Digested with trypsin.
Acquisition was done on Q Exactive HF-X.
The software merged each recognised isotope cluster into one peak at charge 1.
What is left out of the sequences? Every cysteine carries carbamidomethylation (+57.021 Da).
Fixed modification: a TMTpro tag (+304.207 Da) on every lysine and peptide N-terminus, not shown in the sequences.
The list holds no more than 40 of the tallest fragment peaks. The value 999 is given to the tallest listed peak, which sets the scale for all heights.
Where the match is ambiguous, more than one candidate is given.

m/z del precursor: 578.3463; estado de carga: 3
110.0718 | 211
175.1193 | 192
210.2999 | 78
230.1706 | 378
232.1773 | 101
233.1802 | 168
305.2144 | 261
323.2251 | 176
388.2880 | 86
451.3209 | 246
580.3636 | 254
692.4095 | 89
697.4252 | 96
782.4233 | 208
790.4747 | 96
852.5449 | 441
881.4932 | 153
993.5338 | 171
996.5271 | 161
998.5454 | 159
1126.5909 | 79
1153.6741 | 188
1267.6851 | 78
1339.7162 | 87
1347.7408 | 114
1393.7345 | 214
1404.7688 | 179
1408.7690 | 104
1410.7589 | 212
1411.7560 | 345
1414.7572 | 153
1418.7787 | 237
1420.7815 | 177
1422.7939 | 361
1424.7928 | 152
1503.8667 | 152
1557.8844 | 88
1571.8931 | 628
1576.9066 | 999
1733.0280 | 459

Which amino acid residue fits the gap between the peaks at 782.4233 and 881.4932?
The gap comes to 99.0699. The residue that fits is valine (V), residue mass 99.0684.

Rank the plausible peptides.
KDVSDEK
Reliability: firm, 99%
Close rivals: -

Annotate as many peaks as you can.
1733.0280 parent; 852.5449 b2; 305.2144 whole tag; 580.3636 y2; 451.3209 y1; 782.4233 y4; 1153.6741 b5; 996.5271 y6; 881.4932 y5

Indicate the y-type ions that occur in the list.
y1, y2, y4, y5 and y6.

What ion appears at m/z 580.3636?
The peak at m/z 580.3636 comes from y2, that is, the last 2 residues (EK), charge 1+.